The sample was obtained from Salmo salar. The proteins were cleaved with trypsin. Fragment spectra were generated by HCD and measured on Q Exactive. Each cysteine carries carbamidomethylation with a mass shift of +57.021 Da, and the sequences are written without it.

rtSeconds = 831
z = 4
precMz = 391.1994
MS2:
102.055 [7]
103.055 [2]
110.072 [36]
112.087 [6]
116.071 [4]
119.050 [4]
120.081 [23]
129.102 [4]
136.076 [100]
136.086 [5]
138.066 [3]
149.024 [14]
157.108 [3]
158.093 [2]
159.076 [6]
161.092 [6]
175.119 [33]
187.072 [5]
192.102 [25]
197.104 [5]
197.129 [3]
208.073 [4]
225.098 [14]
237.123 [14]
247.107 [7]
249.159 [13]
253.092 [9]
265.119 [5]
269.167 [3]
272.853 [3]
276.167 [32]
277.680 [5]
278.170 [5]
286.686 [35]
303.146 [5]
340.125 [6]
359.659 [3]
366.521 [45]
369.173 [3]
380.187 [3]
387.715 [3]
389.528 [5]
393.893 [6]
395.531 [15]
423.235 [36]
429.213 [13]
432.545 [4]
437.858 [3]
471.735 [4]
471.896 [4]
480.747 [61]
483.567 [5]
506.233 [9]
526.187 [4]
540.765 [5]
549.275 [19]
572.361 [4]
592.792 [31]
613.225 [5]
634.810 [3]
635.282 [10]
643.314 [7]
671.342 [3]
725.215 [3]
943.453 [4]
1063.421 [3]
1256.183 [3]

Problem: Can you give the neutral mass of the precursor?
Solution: Applying (m/z − 1.00728) × 4 yields 1560.768 Da.

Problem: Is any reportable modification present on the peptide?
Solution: No reportable modification.

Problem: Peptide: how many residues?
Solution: 13 residues.

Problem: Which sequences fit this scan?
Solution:
* IYTSHDASDQIRR (99%)

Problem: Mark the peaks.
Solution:
Y immonium	136.076
y8²⁺	480.747
y9³⁺	366.521
y7²⁺	423.235
H immonium	110.072
y4²⁺	286.686
y1	175.119
y10²⁺	592.792
y9²⁺	549.275
y10³⁺	395.531
int SH	225.098
int YT-CO	237.123
a2	249.159
y11³⁺	429.213
int HD	253.092
int YT-H2O	247.107
y11²⁺	643.314
int AS	159.076
R-NH3 immonium	112.087
int SHD	340.125
int SH-CO	197.104
int YT	265.119
y4-NH3²⁺	278.170
y12³⁺	483.567
int DA	187.072
y9-NH3²⁺	540.765
y8-NH3	943.453
y4	572.361
y6²⁺	387.715
y11-NH3²⁺	634.810
y1-H2O	157.108
y1-NH3	158.093

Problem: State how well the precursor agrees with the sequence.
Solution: The error is +2.6 ppm, given a calculated m/z of 391.1984.

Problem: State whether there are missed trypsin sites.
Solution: 1 in total, after R12.

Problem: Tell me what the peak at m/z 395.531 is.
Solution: m/z 395.531 = y10³⁺; the last 10 residues (SHDASDQIRR), charge 3+.